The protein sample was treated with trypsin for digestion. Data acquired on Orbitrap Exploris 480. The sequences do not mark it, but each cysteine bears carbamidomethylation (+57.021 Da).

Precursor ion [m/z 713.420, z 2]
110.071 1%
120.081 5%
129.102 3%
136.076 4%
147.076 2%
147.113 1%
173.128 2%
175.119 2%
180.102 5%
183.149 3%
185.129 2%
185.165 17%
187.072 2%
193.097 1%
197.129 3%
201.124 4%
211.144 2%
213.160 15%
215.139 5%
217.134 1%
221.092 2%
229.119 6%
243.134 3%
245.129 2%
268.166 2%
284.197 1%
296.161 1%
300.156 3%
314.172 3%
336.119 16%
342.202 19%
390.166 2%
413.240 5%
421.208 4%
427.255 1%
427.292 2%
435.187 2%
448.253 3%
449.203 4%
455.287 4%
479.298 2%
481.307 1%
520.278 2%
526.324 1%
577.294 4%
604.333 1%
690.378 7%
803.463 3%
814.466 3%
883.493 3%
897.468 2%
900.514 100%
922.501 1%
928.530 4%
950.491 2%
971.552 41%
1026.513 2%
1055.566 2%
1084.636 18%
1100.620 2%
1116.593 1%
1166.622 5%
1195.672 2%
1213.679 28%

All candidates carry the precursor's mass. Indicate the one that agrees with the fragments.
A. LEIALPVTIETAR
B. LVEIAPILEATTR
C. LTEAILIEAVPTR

B - LVEIAPILEATTR.

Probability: 0.99
Annotation: y_8 900.51; y_9 971.55; y_11 1213.68; b_3 342.20; y_10 1084.64; a_2 185.17; b_2 213.16; y_6 690.38; internal VE 229.12; internal VEIA 413.24; internal EI-28 215.14; internal VE-28 201.12; y_5 577.29; b_4 455.29; internal EIA 314.17; internal EI 243.13; y_4 448.25; y_7 803.46; y_8-17 883.49; internal PI-28 183.15; y_11-18 1195.67; a_4 427.29; y_1 175.12; internal IA 185.13; internal PI 211.14; internal ILEA 427.26; internal EIA-18 296.16; b_5 526.32